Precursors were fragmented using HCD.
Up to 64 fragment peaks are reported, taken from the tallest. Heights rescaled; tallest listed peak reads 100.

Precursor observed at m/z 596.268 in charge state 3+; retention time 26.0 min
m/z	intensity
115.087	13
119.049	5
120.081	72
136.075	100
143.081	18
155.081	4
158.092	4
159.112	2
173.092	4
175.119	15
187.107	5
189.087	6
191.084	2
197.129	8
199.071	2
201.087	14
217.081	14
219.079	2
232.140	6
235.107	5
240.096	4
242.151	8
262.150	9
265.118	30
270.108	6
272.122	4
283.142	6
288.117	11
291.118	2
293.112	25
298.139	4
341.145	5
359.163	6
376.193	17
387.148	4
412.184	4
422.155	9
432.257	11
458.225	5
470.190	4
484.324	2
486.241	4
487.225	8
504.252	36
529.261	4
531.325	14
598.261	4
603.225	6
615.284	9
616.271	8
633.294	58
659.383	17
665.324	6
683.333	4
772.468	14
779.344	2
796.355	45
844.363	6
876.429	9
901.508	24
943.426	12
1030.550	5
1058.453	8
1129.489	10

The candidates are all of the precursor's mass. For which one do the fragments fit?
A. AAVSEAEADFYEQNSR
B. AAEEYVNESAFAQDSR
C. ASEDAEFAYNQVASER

Answer: A

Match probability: 99%
Identified fragments: y1 (175.119); y2 (262.150); y3 (376.193); y4 (504.252); y5 (633.294); y6 (796.355); y7 (943.426); y8 (1058.453); y9 (1129.489); b2 (143.081); b3 (242.151); b5 (458.225); b6 (529.261); b9 (844.363); y1-NH3 (158.092); y3-NH3 (359.163); y4-H2O (486.241); y4-NH3 (487.225); y5-H2O (615.284); y5-NH3 (616.271); a2 (115.087); int. VS-CO (159.112); int. EA-CO (173.092); int. VS (187.107); int. SE-CO (189.087); int. SE-H2O (199.071); int. EA (201.087); int. SE (217.081); int. YE-CO (265.118); int. SEA-H2O (270.108); int. AEA (272.122); int. SEA (288.117); int. YE (293.112); int. AEAD (387.148); immonium F (120.081); immonium Y (136.075)